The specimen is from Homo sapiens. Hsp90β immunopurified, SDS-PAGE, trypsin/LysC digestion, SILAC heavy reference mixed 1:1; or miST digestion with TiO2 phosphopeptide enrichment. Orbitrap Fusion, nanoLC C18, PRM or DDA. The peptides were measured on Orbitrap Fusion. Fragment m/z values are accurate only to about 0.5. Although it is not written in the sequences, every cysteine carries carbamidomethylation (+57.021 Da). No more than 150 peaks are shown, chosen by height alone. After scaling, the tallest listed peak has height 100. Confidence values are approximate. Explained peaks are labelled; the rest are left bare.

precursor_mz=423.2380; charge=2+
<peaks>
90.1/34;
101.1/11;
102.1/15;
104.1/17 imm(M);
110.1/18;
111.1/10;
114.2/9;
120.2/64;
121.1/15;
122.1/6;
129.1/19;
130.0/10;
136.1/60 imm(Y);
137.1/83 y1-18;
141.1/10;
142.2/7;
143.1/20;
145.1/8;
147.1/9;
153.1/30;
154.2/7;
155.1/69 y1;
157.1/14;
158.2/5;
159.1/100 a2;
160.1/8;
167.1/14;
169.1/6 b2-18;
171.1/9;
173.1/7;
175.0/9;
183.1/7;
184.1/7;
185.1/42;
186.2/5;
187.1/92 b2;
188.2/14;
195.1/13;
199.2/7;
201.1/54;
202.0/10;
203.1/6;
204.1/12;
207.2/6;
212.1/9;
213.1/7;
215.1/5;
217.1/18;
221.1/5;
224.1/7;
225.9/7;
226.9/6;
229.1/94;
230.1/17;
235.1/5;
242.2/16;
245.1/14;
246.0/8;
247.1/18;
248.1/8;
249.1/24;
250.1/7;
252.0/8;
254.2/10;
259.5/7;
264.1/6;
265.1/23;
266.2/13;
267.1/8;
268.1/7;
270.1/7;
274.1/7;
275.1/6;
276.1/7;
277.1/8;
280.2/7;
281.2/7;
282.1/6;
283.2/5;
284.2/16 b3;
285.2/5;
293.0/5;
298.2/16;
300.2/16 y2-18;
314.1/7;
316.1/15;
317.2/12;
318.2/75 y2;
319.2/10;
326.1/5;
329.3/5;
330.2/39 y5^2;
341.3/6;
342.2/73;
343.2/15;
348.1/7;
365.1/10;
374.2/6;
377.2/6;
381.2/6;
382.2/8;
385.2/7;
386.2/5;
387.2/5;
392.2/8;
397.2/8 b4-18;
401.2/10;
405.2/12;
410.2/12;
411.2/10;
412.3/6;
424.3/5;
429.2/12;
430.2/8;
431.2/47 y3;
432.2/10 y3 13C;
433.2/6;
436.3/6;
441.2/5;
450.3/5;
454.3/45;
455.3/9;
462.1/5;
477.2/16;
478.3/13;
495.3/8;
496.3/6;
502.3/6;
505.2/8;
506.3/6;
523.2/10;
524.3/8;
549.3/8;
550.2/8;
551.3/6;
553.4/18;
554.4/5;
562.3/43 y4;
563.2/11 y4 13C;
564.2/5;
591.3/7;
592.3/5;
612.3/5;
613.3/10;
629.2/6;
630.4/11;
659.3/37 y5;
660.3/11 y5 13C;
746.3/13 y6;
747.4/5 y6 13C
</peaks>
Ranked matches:
* VSPMLYK[Label:13C(6)15N(2)] | confident
Mass error: +0.8 ppm
Intensity explained: 33%
Bond coverage: 6 of 6
Source protein: Cullin-4A (CUL4A, Q13619)
Residues: 98-104
Organism: Homo sapiens
Precursor neutral mass: 844.461 Da
Order not fixed by the main ion series: none